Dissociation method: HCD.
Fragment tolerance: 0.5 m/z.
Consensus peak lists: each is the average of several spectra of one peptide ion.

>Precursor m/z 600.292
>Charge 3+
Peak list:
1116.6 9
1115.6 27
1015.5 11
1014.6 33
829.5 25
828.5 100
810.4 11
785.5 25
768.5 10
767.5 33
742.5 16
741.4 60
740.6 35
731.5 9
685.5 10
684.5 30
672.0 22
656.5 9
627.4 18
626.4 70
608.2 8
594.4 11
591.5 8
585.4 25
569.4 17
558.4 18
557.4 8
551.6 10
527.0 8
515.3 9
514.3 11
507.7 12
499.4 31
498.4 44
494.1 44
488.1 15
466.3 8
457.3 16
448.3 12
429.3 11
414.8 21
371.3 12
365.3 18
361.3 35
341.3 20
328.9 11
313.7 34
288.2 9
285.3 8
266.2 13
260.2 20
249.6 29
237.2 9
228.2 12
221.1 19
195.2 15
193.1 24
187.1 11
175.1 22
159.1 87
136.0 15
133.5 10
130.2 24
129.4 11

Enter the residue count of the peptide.
Number of residues: 17.

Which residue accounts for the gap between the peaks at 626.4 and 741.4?
Gap 115.0: aspartate (D), residue mass 115.0.

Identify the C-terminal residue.
Arginine (R).

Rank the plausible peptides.
GYVHGAVTWSDGAHSVR
Confidence in the match: 99%

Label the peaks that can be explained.
828.5 [y8], 159.1 [Imm-W], 626.4 [y6], 741.4 [y7], 498.4 [y4], 494.1 [y14+++], 361.3 [y3], 740.6 [y14++], 313.7 [y6++], 1014.6 [y9], 767.5 [b8-H2O], 684.5 [b7], 1115.6 [y10], 829.5 [y8 13C], 785.5 [b8], 585.4 [b6], 193.1 [a2], 672.0 [y13++], 175.1 [y1], 414.8 [y8++], 221.1 [b2], 627.4 [y6 13C], 558.4 [y10++], 569.4 [y5], 742.5 [y7 13C], 457.3 [b4], 371.3 [y7++], 507.7 [y9++], 514.3 [b5], 1015.5 [y9 13C], 810.4 [y8-H2O], 429.3 [a4 or y12+++], 594.4 [precursor-H2O+++], 768.5 [b8-H2O 13C], 685.5 [b7 13C], 1116.6 [y10 13C], 656.5 [a7], 608.2 [y11++], 285.3 [y5++], 557.4 [a6]

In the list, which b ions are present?
b2, b4, b5, b6, b7 and b8.

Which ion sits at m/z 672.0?
m/z 672.0 = y13++; the last 13 residues (GAVTWSDGAHSVR), charge 2+.